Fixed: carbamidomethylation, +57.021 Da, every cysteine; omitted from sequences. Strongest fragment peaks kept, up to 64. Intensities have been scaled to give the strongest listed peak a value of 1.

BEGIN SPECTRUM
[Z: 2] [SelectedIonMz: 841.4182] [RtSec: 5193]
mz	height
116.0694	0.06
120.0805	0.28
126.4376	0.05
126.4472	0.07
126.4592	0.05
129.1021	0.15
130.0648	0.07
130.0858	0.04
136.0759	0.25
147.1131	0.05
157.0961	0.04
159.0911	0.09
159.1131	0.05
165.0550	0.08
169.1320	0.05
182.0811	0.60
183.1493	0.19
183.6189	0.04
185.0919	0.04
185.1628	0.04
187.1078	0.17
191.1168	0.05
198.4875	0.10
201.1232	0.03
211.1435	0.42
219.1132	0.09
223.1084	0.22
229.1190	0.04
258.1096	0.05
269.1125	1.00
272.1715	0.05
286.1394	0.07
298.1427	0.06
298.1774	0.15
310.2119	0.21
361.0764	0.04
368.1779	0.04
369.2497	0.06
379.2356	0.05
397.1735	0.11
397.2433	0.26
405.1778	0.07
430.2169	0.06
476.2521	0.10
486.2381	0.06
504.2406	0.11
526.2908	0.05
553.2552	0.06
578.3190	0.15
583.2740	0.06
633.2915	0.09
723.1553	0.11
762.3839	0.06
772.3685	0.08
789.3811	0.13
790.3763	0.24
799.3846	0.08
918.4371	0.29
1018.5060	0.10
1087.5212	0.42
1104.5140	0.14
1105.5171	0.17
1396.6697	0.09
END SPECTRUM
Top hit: FAEGVEGVEVSPLVSY
Chance of being right: 99%
PTMs: none; Calculated mass: 1680.8247 Da; Backbone bonds with an ion: 10 of 15; Organism: Sordaria macrospora; Termini: one end was not made by the enzyme
Interpreted peaks: 120.0805 (immonium F); 129.1021 (internal GV-CO); 136.0759 (immonium Y); 157.0961 (internal GV); 159.1131 (internal VS-CO); 182.0811 (y1); 183.1493 (internal PL-CO); 185.0919 (internal SP); 187.1078 (internal VS); 191.1168 (a2); 201.1232 (internal VE-CO); 211.1435 (internal PL); 219.1132 (b2); 229.1190 (internal VE); 258.1096 (internal AEG); 269.1125 (y2); 286.1394 (internal EGV); 298.1774 (internal SPL); 310.2119 (internal PLV); 368.1779 (y3); 397.2433 (internal VSPL); 405.1778 (b4); 476.2521 (a5); 486.2381 (b5-H2O); 504.2406 (b5); 578.3190 (y5); 633.2915 (b6); 789.3811 (b8); 918.4371 (b9); 1104.5140 (b11); 1105.5171 (b11 13C)

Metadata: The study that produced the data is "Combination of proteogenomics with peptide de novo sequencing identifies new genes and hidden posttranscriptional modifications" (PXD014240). Biological source: Sordaria macrospora. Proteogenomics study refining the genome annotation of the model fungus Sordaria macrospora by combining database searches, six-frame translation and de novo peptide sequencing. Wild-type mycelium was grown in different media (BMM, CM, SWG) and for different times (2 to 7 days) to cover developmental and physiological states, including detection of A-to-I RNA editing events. Conditions of this sample: strain: R19027 (wild type); genotype: wild type; genome: PRJNA391581; material: mycelium; time: 7 days; medium: BMM liquid medium; method: trypsin digestion, pH 8. Cleaved with trypsin.